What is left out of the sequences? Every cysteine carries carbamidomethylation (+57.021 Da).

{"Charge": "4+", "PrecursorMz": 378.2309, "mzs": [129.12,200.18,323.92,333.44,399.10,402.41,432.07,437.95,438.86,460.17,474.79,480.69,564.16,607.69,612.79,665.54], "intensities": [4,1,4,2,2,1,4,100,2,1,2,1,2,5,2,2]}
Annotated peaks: 323.92 = y(5) 2+, 607.69 = y(10) 2+, 437.95 = y(11) 3+ +P
Plausible peptides:
1. AKPSVRPKPFLNR (very strong)
Mods: none
Elemental formula: C69H116N22O16
Precursor error: +0.3 ppm
Bonds covered: 3 of 12
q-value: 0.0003
Source protein: SH3 and PX domain-containing protein 2A (SH3PXD2A, Q5TCZ1)
Measured neutral mass: 1508.894 Da

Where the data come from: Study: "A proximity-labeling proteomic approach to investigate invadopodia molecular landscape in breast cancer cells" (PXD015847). Derived from Homo sapiens. BioID proximity biotinylation was used to map the in-cell neighbours of the invadopodia protein Tks5 in MDA-MB-231 breast cancer cells seeded on gelatin. Biotinylated proteins captured from cells expressing full-length Tks5-BirA*, PX-domain-deleted Tks5-BirA* (short form, not localized to invadopodia) or BirA* alone were compared by label-free quantification, with biological duplicates each injected three times. Sample conditions: strain: MDA-MB-231; material: cells; extract: avidin pulldown of biotinylated proteins. Proteins were digested with trypsin. The experiment used LTQ Orbitrap Velos as its mass spectrometer. The fragment scans are low resolution (about ±0.5 m/z).